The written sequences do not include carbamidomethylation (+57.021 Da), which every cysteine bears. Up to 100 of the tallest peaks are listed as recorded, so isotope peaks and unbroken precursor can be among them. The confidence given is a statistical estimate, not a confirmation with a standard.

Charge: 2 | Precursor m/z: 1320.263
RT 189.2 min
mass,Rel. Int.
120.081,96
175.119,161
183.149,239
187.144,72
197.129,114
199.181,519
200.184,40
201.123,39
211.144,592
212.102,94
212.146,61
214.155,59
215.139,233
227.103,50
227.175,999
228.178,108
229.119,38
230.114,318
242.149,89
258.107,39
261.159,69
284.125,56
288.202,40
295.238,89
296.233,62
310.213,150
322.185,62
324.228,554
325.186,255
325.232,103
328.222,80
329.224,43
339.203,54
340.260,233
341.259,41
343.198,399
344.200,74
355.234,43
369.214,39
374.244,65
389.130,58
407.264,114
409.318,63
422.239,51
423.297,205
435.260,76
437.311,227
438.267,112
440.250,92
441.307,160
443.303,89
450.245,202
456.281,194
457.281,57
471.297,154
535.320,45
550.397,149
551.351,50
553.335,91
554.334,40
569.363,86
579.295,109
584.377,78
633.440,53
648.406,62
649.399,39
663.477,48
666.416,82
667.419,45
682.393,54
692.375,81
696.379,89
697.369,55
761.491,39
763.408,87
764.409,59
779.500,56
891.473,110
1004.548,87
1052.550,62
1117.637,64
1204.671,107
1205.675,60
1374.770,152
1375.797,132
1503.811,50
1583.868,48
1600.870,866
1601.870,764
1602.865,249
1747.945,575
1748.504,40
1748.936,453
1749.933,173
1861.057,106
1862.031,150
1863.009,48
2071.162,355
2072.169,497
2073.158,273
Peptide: LLITQPLIFPEGLSLLQALEQFR
Estimated confidence: secure, 99%
Next best: none found
Modifications: none
Molecular formula: C125H203N29O33
Theoretical neutral mass: 2638.5098 Da
Bond coverage: 20 of 22
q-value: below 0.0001
Protein: Probable transporter (PMI0653, B4ESZ2)
Location: 368-390
Species: Proteus mirabilis
Precursor neutral mass: 2638.511 Da
Order not shown by the fragments: G12-L13
Peak annotations:
175.119,y1
322.185,y2
450.245,y3
579.295,y4
692.375,y5
763.408,y6
891.473,y7
1004.548,y8
1117.637,y9
1204.671,y10
1374.770,y12
1503.811,y13
1600.870,y14
1747.945,y15
2071.162,y18
227.175,b2
340.260,b3
441.307,b4
569.363,b5
666.416,b6
779.500,b7
1583.868,y14-NH3
423.297,b4-H2O
551.351,b5-H2O
648.406,b6-H2O
649.399,b6-NH3
761.491,b7-H2O
199.181,a2
183.149,int(PL-CO)
187.144,int(IT-CO)
197.129,int(IT-H2O)
201.123,int(LS)
211.144,int(PL)
212.102,int(TQ-H2O)
214.155,int(LQ-CO)
215.139,int(IT)
227.103,int(PE)
230.114,int(TQ)
242.149,int(LQ)
258.107,int(EQ)
261.159,int(IF)
284.125,int(PEG)
310.213,int(LIT-H2O)
324.228,int(PLI)
325.186,int(ITQ-H2O)
328.222,int(LIT)
339.203,int(QPL)
343.198,int(ITQ)
355.234,int(LLQ)
374.244,int(LIF)
440.250,int(ITQP)
456.281,int(LITQ)
471.297,int(PLIF)
120.081,F immonium
200.184,a2 iso1
212.146,int(PL) iso1
228.178,b2 iso1
325.232,int(PLI) iso1
341.259,b3 iso1
344.200,int(ITQ) iso1
457.281,int(LITQ) iso1
667.419,b6 iso1
764.409,y6 iso1
1205.675,y10 iso1
1601.870,y14 iso1
1602.865,y14 iso2
1748.936,y15 iso1
1749.933,y15 iso2
2072.169,y18 iso1
2073.158,y18 iso2

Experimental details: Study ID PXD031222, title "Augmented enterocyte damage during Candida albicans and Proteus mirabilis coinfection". The study's record names Candida albicans and Proteus mirabilis HI4320. Conditions of this sample: strain: HI4320; medium: KBM cell culture medium; treatment: none (unconditioned medium); time: 5 h. The protease here was trypsin. The peptides were measured on Q Exactive HF.